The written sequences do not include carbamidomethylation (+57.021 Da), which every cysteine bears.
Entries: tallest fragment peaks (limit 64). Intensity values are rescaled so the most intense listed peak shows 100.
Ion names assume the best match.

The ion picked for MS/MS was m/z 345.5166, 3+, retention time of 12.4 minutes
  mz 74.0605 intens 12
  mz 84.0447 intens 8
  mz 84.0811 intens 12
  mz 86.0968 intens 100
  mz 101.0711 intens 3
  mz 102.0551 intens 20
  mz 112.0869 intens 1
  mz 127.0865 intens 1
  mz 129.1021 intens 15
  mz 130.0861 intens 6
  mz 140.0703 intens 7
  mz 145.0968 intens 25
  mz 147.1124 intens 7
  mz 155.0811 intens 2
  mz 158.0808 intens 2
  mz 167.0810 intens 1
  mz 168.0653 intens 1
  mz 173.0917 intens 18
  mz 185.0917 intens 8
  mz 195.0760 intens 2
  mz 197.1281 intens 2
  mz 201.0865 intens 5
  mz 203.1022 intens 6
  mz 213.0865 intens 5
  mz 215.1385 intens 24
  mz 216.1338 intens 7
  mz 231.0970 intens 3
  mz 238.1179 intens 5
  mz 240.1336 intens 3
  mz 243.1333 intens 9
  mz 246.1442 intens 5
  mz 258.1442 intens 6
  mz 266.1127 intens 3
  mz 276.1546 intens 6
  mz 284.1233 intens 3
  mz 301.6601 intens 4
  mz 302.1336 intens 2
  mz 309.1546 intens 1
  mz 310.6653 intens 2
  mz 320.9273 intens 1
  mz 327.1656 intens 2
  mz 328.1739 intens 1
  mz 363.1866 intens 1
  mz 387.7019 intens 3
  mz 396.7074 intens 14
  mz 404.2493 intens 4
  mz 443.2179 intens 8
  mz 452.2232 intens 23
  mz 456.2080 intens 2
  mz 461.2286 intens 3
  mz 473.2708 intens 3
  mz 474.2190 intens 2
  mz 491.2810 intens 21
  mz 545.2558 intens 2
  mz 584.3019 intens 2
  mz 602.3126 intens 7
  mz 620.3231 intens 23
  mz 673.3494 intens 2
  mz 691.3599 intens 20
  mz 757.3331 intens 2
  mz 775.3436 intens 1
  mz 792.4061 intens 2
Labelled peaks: 147.1124 = y1 | 74.0605 = y1++ | 276.1546 = y2 | 404.2493 = y3 | 491.2810 = y4 | 246.1442 = y4++ | 620.3231 = y5 | 310.6653 = y5++ | 691.3599 = y6 | 792.4061 = y7 | 396.7074 = y7++ | 461.2286 = y8++ | 243.1333 = b2 | 129.1021 = y1-H2O | 130.0861 = y1-NH3 | 258.1442 = y2-H2O | 473.2708 = y4-H2O | 602.3126 = y5-H2O | 301.6601 = y5-H2O++ | 673.3494 = y6-H2O | 387.7019 = y7-H2O++ | 452.2232 = y8-H2O++ | 215.1385 = a2 | 145.0968 = internal TA-CO | 155.0811 = internal TA-H2O | 173.0917 = internal TA | 201.0865 = internal AE | 203.1022 = internal ET-CO | 213.0865 = internal ET-H2O | 216.1338 = internal SK | 231.0970 = internal ET | 284.1233 = internal ETA-H2O | 302.1336 = internal ETA | 474.2190 = internal ESKE | 84.0447 = immonium E-H2O | 84.0811 = immonium K-NH3 | 86.0968 = immonium L/I | 102.0551 = immonium E
Proposed sequence: LETAESKEK, almost certain
PTMs: none | Molecular formula: C43H75N11O18 | Cleavages seen: 8 of 8 | Protein match: Serine/arginine repetitive matrix protein 2 (SRRM2, Q9UQ35) | Protein positions: 1159-1167 | Species: Homo sapiens

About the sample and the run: The sample comes from Homo sapiens. The sample: strain: HEK293T; material: cells. Enzyme used for proteolysis: trypsin. Fragmentation technique: HCD.